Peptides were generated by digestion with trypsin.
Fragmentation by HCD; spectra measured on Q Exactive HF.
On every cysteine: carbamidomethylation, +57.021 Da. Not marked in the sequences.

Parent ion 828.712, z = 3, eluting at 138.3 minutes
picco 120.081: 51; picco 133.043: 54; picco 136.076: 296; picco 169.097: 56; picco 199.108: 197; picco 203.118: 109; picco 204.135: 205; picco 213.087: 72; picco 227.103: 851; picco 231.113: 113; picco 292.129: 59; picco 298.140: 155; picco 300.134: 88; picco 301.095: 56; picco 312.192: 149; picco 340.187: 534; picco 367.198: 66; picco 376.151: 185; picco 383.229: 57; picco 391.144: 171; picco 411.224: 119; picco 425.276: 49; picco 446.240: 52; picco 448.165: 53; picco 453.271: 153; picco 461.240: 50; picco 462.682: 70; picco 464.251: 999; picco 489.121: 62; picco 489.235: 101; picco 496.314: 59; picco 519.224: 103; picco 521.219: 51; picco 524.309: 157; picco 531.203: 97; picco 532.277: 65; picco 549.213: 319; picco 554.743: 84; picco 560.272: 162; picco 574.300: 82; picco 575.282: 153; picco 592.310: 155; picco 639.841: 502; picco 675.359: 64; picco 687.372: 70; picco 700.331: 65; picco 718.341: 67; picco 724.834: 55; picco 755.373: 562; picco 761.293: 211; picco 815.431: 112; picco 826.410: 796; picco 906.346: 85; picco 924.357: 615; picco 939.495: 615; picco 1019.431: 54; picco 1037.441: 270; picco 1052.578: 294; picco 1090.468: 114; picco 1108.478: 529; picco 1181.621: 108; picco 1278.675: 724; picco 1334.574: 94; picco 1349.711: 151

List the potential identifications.
T[Phospho]FCGTPDYIAPEIIAYQPYGK (very high, 98%)

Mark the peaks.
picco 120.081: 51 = imm F; picco 133.043: 54 = imm C(cam); picco 136.076: 296 = imm Y; picco 169.097: 56 = int(AP); picco 199.108: 197 = int(TP); picco 203.118: 109 = ?; picco 204.135: 205 = y2; picco 213.087: 72 = int(PD); picco 227.103: 851 = int(PE); picco 231.113: 113 = b2-H3PO4; picco 292.129: 59 = int(YQ); picco 298.140: 155 = int(APE); picco 300.134: 88 = ?; picco 301.095: 56 = a2; picco 312.192: 149 = ?; picco 340.187: 534 = int(PEI); picco 367.198: 66 = y3; picco 376.151: 185 = int(PDY); picco 383.229: 57 = ?; picco 391.144: 171 = b3-H3PO4; picco 411.224: 119 = int(IAPE); picco 425.276: 49 = ?; picco 446.240: 52 = y4-H2O; picco 448.165: 53 = b4-H3PO4; picco 453.271: 153 = int(PEII); picco 461.240: 50 = ?; picco 462.682: 70 = ?; picco 464.251: 999 = y4; picco 489.121: 62 = b3; picco 489.235: 101 = int(PDYI); picco 496.314: 59 = ?; picco 519.224: 103 = ?; picco 521.219: 51 = ?; picco 524.309: 157 = int(PEIIA); picco 531.203: 97 = ?; picco 532.277: 65 = ?; picco 549.213: 319 = b5-H3PO4; picco 554.743: 84 = ?; picco 560.272: 162 = int(PDYIA); picco 574.300: 82 = ?; picco 575.282: 153 = y5-NH3; picco 592.310: 155 = y5; picco 639.841: 502 = y11²⁺; picco 675.359: 64 = y12²⁺; picco 687.372: 70 = int(PEIIAY); picco 700.331: 65 = ?; picco 718.341: 67 = ?; picco 724.834: 55 = ?; picco 755.373: 562 = y6; picco 761.293: 211 = b7-H3PO4; picco 815.431: 112 = ?; picco 826.410: 796 = y7; picco 906.346: 85 = ?; picco 924.357: 615 = b8-H3PO4; picco 939.495: 615 = y8; picco 1019.431: 54 = ?; picco 1037.441: 270 = b9-H3PO4; picco 1052.578: 294 = y9; picco 1090.468: 114 = ?; picco 1108.478: 529 = b10-H3PO4; picco 1181.621: 108 = y10; picco 1278.675: 724 = y11; picco 1334.574: 94 = b12-H3PO4; picco 1349.711: 151 = y12

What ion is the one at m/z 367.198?
What appears at m/z 367.198 is y3, namely the last 3 residues (YGK), charge 1+.